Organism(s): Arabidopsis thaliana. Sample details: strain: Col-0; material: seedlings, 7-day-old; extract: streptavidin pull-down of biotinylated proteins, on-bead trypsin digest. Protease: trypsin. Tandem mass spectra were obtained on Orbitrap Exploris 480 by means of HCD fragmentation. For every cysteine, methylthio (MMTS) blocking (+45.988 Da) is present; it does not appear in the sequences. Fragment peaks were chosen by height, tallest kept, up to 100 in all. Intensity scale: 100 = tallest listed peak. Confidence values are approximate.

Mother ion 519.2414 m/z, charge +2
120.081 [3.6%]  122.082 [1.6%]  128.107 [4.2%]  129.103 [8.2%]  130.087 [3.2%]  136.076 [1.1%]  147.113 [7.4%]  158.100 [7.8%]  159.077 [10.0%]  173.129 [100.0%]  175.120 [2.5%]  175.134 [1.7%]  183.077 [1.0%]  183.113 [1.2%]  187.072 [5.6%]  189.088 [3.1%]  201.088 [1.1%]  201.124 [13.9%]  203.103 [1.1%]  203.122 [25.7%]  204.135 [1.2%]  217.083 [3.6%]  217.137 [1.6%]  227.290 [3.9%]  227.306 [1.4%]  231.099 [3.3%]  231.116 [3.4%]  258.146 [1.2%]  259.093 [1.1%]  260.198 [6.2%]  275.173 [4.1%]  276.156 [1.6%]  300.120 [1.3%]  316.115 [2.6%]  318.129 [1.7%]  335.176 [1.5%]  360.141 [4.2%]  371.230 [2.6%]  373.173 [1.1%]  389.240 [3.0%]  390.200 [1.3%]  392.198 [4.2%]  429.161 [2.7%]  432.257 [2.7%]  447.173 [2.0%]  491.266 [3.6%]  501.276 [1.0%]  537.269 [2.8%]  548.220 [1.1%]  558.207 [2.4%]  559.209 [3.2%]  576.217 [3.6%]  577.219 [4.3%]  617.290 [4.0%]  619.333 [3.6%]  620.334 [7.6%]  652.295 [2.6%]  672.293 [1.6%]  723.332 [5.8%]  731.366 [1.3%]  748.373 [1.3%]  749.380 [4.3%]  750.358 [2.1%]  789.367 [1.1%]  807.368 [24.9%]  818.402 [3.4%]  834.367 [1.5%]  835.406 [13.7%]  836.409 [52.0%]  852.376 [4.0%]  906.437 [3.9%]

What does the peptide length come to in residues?
Peptide length = 11 residues.

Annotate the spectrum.
203.122 -> a2; 807.368 -> y9; 129.103 -> y1-H2O; 147.113 -> y1; 392.198 -> y4; 906.437 -> y10; 491.266 -> y5; 231.116 -> b2; 130.087 -> y1-NH3; 335.176 -> y3

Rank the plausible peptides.
  MVGGSDVGGMK [near certain, 99%]

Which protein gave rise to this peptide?
Probable cinnamyl alcohol dehydrogenase 9 (CAD9, P42734), residues 297 to 307.

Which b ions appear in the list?
b2.

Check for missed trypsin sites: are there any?
No, none.